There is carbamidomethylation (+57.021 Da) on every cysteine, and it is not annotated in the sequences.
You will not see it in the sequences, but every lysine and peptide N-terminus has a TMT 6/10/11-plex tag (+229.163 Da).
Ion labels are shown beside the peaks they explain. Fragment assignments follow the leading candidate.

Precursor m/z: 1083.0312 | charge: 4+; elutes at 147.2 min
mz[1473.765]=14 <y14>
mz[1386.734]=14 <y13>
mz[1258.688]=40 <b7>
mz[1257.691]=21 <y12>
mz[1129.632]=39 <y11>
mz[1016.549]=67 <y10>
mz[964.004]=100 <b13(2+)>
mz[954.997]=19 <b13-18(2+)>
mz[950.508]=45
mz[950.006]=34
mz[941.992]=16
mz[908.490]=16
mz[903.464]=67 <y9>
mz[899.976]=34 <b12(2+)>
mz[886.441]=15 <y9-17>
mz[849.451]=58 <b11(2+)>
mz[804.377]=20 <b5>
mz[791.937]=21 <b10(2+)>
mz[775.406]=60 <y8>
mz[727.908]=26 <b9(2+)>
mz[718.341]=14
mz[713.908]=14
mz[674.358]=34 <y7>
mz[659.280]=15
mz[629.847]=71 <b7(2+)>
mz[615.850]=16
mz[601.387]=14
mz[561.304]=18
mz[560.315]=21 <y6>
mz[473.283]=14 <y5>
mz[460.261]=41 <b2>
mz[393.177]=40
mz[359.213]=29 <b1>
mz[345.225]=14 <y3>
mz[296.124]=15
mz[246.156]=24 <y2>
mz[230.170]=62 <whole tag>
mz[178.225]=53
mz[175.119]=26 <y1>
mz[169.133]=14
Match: ETPSCPKPVQDTQPPES(+79.97)PVENSEQLLQTNSGAVAR
Probability: 95%
Other contenders: none in contention
Molecular formula: C174[13C]8H297N48[15N]2O67PS | Mass error: -1.9 ppm | Matched intensity: 75% | Species: Mus musculus | Residues the ladder does not order: P3-C5, P6-K7, P8-V9, P14-N21, G31-A32

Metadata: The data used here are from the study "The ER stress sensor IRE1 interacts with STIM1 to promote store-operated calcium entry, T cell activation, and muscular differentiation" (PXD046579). This one is from Mus musculus. Conditions of this sample: strain: mouse embryonic fibroblasts; material: cells; medium: 25 mM glucose medium; extract: Fe-NTA phosphopeptide enrichment; mixed genotypes: IRE1 knockout and IRE1 knockout with IRE1-HA re-expression. The peptides come from proteins digested with trypsin. Fragmentation by HCD; spectra measured on Orbitrap Fusion Lumos.